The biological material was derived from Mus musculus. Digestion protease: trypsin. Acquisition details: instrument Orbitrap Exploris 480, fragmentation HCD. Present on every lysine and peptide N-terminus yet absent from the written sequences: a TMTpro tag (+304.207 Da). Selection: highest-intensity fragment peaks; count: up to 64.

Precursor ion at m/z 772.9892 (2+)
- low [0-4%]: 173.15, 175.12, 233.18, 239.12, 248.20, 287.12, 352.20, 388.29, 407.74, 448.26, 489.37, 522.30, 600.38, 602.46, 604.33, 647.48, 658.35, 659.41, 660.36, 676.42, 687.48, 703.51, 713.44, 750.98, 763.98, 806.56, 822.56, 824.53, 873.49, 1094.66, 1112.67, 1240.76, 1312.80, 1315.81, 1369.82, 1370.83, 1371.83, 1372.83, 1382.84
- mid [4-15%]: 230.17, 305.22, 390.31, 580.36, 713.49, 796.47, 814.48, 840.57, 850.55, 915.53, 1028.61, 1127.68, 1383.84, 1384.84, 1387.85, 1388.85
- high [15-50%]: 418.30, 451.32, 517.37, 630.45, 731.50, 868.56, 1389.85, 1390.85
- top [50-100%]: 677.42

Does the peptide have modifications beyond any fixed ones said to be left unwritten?
None to report.

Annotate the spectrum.
y1 (451.32), y2 (580.36), y3 (677.42), y4 (814.48), y4(2+) (407.74), y5 (915.53), y6 (1028.61), y7 (1127.68), b1 (418.30), b2 (517.37), b3 (630.45), b4 (731.50), b5 (868.56), b7 (1094.66), y3-H2O (659.41), y4-H2O (796.47), b4-H2O (713.49), b5-H2O (850.55), a1 (390.31), a2 (489.37), a3 (602.46), a4 (703.51), a5 (840.57), precursor-H2O(2+) (763.98), int. TH (239.12), int. LTH (352.20), intact tag (305.22)

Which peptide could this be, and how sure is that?
- LVLTHPEK: very high, 99%

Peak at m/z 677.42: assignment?
You are looking at y3 at m/z 677.42, which corresponds to the last 3 residues (PEK), charge 1+.